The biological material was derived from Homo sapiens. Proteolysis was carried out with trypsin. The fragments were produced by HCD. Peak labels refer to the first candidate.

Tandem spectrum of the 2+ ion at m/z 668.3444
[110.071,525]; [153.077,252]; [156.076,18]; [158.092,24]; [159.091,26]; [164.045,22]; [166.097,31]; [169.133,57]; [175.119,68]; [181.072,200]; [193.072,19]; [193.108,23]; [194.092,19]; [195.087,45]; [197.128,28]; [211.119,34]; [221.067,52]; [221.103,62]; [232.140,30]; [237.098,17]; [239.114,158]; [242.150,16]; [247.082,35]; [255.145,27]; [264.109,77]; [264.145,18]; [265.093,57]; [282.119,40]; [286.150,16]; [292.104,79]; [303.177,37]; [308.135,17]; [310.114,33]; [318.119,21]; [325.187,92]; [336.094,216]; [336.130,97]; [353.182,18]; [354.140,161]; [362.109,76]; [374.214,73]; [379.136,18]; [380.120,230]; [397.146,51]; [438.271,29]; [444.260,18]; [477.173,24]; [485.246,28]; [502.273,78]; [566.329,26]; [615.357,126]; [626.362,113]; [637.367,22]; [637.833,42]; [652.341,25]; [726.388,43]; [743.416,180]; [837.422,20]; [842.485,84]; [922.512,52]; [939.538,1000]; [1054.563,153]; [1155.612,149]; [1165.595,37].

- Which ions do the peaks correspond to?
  {"y1+ +R": 175.119, "y2+ +G": 232.140, "y3+ +A": 303.177, "y4+ +A": 374.214, "y5+ +Q": 502.273, "y6+ +L": 615.357, "y7+ +Q": 743.416, "y8+ +V": 842.485, "y9+ +P": 939.538, "y10+ +D": 1054.563, "y11+ +T": 1155.612, "b1+ +[Carbamyl]-H": 181.072, "b2+ +T": 282.119, "b3+ +D": 397.146, "y1-NH3+": 158.092, "y3-NH3+": 286.150, "y5-NH3+": 485.246, "y7-NH3+": 726.388, "y9-NH3+": 922.512, "b2-H2O+": 264.109, "b3-H2O+": 379.136, "a1+": 153.077, "int. PV-CO": 169.133, "int. PV": 197.128, "int. QL": 242.150, "int. PVQ": 325.187, "int. PVQL": 438.271, "int. PVQLQ": 566.329, "int. PVQLQA": 637.367, "H immonium": 110.071}

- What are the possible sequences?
  1) [Carbamyl]-HTDPVQLQAAGR (99%)